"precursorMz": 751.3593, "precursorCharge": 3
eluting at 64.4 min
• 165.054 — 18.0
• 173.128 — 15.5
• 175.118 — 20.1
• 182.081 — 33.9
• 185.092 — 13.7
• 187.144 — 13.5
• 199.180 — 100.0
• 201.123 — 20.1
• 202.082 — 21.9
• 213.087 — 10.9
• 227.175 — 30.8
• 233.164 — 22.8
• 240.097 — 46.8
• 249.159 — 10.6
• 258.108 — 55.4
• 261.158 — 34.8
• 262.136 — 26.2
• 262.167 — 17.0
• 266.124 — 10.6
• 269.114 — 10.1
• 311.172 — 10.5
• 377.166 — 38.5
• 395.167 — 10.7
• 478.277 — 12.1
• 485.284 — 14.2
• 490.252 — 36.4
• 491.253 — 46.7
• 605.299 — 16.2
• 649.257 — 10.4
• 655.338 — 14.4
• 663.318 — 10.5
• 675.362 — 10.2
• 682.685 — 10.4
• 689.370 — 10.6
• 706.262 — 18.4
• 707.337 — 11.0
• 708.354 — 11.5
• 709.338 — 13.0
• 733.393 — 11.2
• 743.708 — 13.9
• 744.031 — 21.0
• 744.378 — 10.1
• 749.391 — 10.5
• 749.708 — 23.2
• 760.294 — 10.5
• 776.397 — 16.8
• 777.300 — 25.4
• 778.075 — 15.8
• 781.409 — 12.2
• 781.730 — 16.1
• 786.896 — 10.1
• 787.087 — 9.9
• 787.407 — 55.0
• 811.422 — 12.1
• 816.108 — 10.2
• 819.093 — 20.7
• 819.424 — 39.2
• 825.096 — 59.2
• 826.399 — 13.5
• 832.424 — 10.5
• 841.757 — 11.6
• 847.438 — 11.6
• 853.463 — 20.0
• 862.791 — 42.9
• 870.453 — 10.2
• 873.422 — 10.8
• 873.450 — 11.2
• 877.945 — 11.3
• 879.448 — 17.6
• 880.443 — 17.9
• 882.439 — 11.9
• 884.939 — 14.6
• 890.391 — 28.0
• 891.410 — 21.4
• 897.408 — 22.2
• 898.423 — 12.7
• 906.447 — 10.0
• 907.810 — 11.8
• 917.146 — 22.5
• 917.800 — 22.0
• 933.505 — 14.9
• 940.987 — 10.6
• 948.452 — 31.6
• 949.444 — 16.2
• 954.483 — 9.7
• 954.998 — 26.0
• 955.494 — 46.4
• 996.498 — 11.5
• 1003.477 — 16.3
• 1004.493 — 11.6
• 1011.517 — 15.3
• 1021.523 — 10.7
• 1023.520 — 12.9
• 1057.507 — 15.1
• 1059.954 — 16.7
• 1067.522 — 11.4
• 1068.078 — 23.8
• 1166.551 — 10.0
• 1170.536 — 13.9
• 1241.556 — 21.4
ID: EQVPSLGSNVACGLAYTDYHK
How sure: fairly high, 90%
Calculated monoisotopic mass: 2251.0579 Da; Precursor error: -0.8 ppm; Cleavages seen: 7 of 20; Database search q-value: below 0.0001; Protein match: 2-hydroxyacyl-CoA lyase 2 (ILVBL, A1L0T0); Organism: Homo sapiens; Order not fixed by the main ion series: E1-Q2, P4-V10, G13-L14, A15-Y16, T17-K21
Marked peaks:
240.097 → b2-H2O
258.108 → b2
663.318 → y5
891.410 → y17-NH3 2+
897.408 → y7
948.452 → y18 2+
1011.517 → b10
1067.522 → y9
1170.536 → y10
1241.556 → y11

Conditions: The origin of the sample is Homo sapiens. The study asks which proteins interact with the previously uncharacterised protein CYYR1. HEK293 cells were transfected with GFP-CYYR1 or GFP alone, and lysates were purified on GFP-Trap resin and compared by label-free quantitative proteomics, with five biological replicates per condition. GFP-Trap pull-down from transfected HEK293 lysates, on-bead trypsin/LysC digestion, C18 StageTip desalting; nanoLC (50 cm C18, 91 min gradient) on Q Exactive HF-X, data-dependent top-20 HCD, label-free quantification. Experimental condition: strain: HEK293; material: cell lysate; extract: GFP-Trap affinity pull-down. Proteolytic enzyme: trypsin. The spectra come from Q Exactive HF-X, and fragmentation was by HCD.